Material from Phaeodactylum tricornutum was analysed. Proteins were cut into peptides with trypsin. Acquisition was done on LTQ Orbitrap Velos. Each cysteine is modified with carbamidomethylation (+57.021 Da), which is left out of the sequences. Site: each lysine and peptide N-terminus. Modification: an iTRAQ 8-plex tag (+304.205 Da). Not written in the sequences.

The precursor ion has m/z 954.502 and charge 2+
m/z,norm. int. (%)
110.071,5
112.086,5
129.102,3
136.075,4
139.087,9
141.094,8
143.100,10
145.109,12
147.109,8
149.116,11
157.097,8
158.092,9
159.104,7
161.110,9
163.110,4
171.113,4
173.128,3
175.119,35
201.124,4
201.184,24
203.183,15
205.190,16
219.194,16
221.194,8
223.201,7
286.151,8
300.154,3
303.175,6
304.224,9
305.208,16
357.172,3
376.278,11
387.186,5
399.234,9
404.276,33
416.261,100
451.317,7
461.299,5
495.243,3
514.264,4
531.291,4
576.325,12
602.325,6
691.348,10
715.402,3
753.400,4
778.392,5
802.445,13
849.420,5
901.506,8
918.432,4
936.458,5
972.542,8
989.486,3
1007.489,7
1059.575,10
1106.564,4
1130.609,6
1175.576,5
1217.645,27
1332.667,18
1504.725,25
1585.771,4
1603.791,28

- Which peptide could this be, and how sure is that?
  1) VGDDSASAVSIADLGAR, probability 99%

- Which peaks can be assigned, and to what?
  112.086 imm. R-NH3 | 158.092 y1-NH3 | 171.113 internal-AV | 173.128 internal-SI-CO | 175.119 y1 | 201.124 internal-SI | 286.151 y3-NH3 | 300.154 internal-IAD | 303.175 y3 | 387.186 internal-SIAD | 399.234 y4-NH3 | 404.276 b1 | 416.261 y4 | 461.299 b2 | 514.264 y5-NH3 | 531.291 y5 | 576.325 b3 | 602.325 y6 | 691.348 b4 | 715.402 y7 | 778.392 b5 | 802.445 y8 | 849.420 b6 | 901.506 y9 | 918.432 b7-H2O | 936.458 b7 | 972.542 y10 | 989.486 b8-H2O | 1007.489 b8 | 1059.575 y11 | 1106.564 b9 | 1130.609 y12 | 1175.576 b10-H2O | 1217.645 y13 | 1332.667 y14 | 1504.725 y16

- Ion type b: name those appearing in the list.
  b1, b2, b3, b4, b5, b6, b7, b8 and b9.

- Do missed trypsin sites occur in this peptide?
  No, none.

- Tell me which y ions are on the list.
  y1, y3, y4, y5, y6, y7, y8, y9, y10, y11, y12, y13, y14 and y16.